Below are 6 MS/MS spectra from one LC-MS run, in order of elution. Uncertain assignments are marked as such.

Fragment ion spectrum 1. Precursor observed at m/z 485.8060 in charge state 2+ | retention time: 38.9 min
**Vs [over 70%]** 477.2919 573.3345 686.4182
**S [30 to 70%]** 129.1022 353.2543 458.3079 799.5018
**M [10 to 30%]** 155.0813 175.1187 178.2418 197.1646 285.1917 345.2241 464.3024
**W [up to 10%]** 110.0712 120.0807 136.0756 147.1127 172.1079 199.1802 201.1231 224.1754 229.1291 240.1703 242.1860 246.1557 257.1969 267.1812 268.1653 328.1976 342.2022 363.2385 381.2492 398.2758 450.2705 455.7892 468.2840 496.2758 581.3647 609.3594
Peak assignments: y1 +R 175.1187 | y2 +A 246.1557 | y3 +V 345.2241 | y4 +I 458.3079 | y5 +D 573.3345 | y6 +L 686.4182 | y7 +L 799.5018 | b1 +(carb)-K 172.1079 | b2 +L 285.1917 | b3 +L 398.2758 | y2-NH3 229.1291 | y3-NH3 328.1976 | b2-H2O 267.1812 | b2-NH3 268.1653 | b3-NH3 381.2492 | b4-NH3 496.2758 | b5-NH3 609.3594 | a2 257.1969 | precursor-NH3^2 477.2919 | int LLD 342.2022
Peptide: (carb)-KLLDIVAR
Certainty: 0.90
Also possible: none
Explained intensity: 69%

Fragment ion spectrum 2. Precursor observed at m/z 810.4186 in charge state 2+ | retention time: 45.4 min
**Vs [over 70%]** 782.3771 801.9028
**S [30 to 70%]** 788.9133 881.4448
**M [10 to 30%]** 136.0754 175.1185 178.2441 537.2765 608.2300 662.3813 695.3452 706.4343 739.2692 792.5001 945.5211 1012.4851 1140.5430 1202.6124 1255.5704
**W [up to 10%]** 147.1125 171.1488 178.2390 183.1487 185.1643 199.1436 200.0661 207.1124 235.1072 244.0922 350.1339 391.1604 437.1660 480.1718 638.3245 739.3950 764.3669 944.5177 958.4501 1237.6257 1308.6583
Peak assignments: y1 +R 175.1185 | y6 662.3813 | y11 1202.6124 | b8 958.4501 | precursor-NH3^2 801.9028
Peptide: (carb)-RAFPAWADTSVLSR
Certainty: 0.35
Also possible: none

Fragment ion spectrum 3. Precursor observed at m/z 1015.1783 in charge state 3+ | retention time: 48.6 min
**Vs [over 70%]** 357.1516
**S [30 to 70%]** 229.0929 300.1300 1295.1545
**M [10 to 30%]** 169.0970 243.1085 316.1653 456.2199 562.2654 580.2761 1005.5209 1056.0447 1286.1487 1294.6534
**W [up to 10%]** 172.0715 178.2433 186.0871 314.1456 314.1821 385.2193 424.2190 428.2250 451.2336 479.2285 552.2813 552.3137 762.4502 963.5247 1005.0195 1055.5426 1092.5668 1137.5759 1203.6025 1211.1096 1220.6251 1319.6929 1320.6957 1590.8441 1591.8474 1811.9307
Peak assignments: y3 +YNK 424.2190 | y4 +K 552.3137 | y6 +PI 762.4502 | y9 +GGS 963.5247 | y10 +E 1092.5668 | y11 +Q 1220.6251 | y12 +V 1319.6929 | y15 +GTL 1590.8441 | y19^2 1005.0195 | y20^2 +T 1055.5426 | y24^2 1294.6534 | b2 +(carb)-AG 172.0715 | b3 +G 229.0929 | b4 +A 300.1300 | b5 +G 357.1516 | b6 +V 456.2199 | y11-NH3 1203.6025 | y24-NH3^2 1286.1487 | a6 428.2250 | int PA 169.0970 | int GGA 186.0871 | int GGAG 243.1085 | int PAF 316.1653 | int PAFY 479.2285 | int PAFYT 580.2761 | y12 iso1 1320.6957 | y15 iso1 1591.8474
Peptide: (carb)-AGGAGVPAFYTPTGYGTLVQEGGSPIKYNK
Certainty: 0.90
Also possible: none
Explained intensity: 69%

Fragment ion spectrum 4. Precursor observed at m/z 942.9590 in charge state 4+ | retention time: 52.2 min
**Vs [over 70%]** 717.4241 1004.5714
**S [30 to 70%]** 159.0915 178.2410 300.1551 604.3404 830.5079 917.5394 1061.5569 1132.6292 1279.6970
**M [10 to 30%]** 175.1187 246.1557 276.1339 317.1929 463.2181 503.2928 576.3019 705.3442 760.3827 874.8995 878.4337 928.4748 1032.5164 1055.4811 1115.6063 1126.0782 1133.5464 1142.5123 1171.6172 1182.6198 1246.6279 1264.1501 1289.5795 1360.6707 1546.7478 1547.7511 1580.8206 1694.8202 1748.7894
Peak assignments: y1 +R 175.1187 | y9 1055.4811 | y10 +S 1142.5123 | y11 +F 1289.5795 | y16 1748.7894 | y16^2 874.8995
Peptide: QHEADADLIN(deam)AGKETVTILPGASFFSSDESFAMIR
Certainty: 0.25
Also possible: QHEADADLINAGKETVTILPGASFFSSDESFAMIR at M+1 [0.20]
Deamidation and a 13C precursor both add about 1 Da.

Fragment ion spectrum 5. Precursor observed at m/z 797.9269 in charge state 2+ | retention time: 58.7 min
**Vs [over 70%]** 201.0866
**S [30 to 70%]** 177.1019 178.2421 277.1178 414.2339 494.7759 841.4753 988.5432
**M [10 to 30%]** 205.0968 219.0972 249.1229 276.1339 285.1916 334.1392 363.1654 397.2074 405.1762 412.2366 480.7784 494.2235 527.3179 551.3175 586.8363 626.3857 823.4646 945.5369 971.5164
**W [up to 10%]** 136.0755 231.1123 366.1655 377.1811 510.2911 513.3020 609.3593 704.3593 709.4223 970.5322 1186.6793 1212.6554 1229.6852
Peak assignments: y2 +EA 219.0972 | y3 +F 366.1655 | y5 +AG 494.2235 | b2 +(carb)-LK 285.1916 | b3 +E 414.2339 | b4 +I 527.3179 | b5 +V 626.3857 | b7 +TN 841.4753 | b8 +F 988.5432 | b8^2 494.7759 | b9^2 +L 551.3175 | b10^2 +A 586.8363 | b11 +G 1229.6852 | y2-H2O 201.0866 | y4-H2O 405.1762 | b3-NH3 397.2074 | b4-NH3 510.2911 | b5-NH3 609.3593 | b6-H2O 709.4223 | b7-H2O 823.4646 | b7-H2O^2 412.2366 | b8-H2O 970.5322 | b8-NH3 971.5164 | b11-NH3 1212.6554 | int GF-CO 177.1019 | int GF 205.0968 | int FE-CO 249.1229 | int AGF 276.1339 | int FE 277.1178 | int GFE 334.1392 | int TNF 363.1654
Peptide: (carb)-LKEIVTNFLAGFEA
Certainty: 0.45
Also possible: LK(carb)EIVTNFLAGFEA [0.40]
These differ only in where the modification sits.

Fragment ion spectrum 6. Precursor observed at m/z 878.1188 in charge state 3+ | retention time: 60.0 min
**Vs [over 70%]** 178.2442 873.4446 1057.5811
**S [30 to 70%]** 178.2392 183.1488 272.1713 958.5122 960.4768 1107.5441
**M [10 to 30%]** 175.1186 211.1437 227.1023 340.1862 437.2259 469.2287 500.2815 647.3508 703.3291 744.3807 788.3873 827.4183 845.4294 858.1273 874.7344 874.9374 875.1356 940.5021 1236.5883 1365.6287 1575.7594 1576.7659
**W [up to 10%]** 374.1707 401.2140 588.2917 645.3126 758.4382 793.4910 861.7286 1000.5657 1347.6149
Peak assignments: y1 +R 175.1186 | y2 +P 272.1713 | y3 +E 401.2140 | y4 +V 500.2815 | y5 +F 647.3508 | y7 +PE 873.4446 | y7^2 437.2259 | y8 +S 960.4768 | y9 +F 1107.5441 | y10 +E 1236.5883 | y11 +E 1365.6287 | y13 +PI 1575.7594 | y13^2 788.3873 | b4 588.2917 | b5 +G 645.3126 | b6 +V 744.3807 | b7 +T 845.4294 | b8 +L 958.5122 | b9 +V 1057.5811 | y11-H2O 1347.6149 | b7-H2O 827.4183 | b8-H2O 940.5021 | int PI-CO 183.1488 | int PI 211.1437 | int PE 227.1023 | int PIE 340.1862 | int PEF 374.1707 | int PIEE 469.2287 | int PIEEFS 703.3291 | y13 iso1 1576.7659
Peptide: (carb)-FFLHGVTLVPIEEFSPEFVEPR
Certainty: 0.80
Also possible: none

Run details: The sample material stems from Homo sapiens. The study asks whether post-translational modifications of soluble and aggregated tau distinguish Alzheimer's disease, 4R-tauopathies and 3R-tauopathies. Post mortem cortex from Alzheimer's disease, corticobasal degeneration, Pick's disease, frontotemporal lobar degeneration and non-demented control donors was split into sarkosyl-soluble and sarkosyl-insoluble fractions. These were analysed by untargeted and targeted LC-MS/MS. Protein digestion was performed with trypsin. Instrument: Orbitrap Fusion Lumos; fragmentation: HCD.